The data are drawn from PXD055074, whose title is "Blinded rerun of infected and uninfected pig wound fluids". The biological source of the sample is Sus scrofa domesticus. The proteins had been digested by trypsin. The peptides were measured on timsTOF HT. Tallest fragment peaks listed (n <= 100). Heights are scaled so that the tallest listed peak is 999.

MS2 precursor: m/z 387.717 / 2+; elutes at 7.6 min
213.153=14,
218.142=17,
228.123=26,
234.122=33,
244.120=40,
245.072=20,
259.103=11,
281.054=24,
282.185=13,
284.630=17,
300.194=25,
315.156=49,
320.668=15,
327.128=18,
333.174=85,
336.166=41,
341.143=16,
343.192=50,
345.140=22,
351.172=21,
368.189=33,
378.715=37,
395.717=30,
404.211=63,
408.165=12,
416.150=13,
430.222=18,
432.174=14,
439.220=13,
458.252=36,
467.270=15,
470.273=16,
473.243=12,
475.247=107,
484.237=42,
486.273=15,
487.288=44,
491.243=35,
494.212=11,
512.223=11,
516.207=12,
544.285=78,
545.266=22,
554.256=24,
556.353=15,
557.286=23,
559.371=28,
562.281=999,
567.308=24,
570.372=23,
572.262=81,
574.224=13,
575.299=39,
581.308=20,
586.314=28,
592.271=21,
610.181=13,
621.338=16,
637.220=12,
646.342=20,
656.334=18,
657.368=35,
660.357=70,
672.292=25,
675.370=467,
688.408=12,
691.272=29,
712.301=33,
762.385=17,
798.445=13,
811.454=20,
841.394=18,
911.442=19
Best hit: VLSAADKA, probability 0.99
Elemental formula: C33H59N9O12
Matched intensity: 57%
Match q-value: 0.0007
Measured neutral mass: 773.419 Da
Specificity: one end was not made by the enzyme
Order not fixed by the main ion series: none
Assignments: y6 (562.28) | y7 (675.37) | y5 (475.25) | y3 (333.17) | y4 (404.21) | b7++ (343.19) | precursor-H2O++ (378.72) | y7-H2O (657.37) | b3 (300.19) | b6 (557.29) | y6-NH3 (545.27) | int SAAD (345.14) | b3-H2O (282.19)